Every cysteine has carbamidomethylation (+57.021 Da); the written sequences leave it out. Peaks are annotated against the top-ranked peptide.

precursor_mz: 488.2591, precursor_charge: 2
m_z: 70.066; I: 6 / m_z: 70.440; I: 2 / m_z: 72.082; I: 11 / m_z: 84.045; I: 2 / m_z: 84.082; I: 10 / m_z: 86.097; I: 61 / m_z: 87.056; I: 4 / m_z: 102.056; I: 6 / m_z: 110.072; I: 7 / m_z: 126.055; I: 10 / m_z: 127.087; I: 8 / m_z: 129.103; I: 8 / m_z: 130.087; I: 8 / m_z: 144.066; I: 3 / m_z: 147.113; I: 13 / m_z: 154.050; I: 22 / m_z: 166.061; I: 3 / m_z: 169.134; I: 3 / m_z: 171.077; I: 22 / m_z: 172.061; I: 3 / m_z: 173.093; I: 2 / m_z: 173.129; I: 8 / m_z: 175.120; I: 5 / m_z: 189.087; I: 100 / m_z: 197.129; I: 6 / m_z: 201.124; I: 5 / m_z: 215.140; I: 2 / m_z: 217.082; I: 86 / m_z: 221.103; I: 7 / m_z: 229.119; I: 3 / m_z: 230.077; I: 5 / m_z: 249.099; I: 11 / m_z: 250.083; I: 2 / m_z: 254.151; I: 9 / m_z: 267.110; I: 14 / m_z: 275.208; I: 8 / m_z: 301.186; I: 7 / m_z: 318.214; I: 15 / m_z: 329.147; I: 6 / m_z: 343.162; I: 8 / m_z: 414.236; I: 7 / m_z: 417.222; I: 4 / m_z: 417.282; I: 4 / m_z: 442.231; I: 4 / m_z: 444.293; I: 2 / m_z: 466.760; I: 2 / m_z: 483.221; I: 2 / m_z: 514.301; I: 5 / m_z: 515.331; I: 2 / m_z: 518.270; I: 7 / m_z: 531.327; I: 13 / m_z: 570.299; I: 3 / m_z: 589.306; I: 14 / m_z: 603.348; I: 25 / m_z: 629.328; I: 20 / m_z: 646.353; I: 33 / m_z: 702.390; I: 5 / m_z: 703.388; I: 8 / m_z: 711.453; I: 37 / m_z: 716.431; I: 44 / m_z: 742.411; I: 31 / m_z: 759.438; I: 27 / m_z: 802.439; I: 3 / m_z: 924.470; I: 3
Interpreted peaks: [(147.11, "y1 +K"), (318.21, "y2 +K[+43.0058]"), (417.28, "y3 +V"), (531.33, "y4 +N"), (646.35, "y5 +D"), (759.44, "y6 +I"), (217.08, "b2 +SE"), (129.10, "y1-H2O"), (130.09, "y1-NH3"), (301.19, "y2-NH3"), (514.30, "y4-NH3"), (629.33, "y5-NH3"), (742.41, "y6-NH3"), (189.09, "a2"), (201.12, "ID-CO internal"), (229.12, "ID internal"), (230.08, "DN internal"), (329.15, "DNV internal"), (343.16, "IDN internal"), (442.23, "IDNV internal"), (72.08, "V immonium"), (84.05, "E-H2O immonium"), (84.08, "K-NH3 immonium"), (86.10, "L/I immonium"), (87.06, "N immonium"), (102.06, "E immonium")]
Peptide call: SEIDNVK[+43.0058]K
Assignment confidence: 90%
Calculated mass: 974.5033 Da; Bonds covered: 6 of 7; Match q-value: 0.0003; From protein: Keratin, type II cytoskeletal 1 (KRT1, P04264); Protein positions: 410-417; Protein's organism: Homo sapiens; Measured neutral mass: 974.504 Da

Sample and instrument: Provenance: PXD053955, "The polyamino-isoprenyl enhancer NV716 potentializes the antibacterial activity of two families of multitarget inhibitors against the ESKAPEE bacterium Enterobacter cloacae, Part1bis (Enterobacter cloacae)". The sample is from Enterobacter cloacae. Recorded for this sample: strain: ATCC 23355; material: cell lysate; extract: streptavidin enrichment of click-labelled proteins. The protease here was trypsin. Acquired on Q Exactive Plus. The software merged each recognised isotope cluster into one peak at charge 1.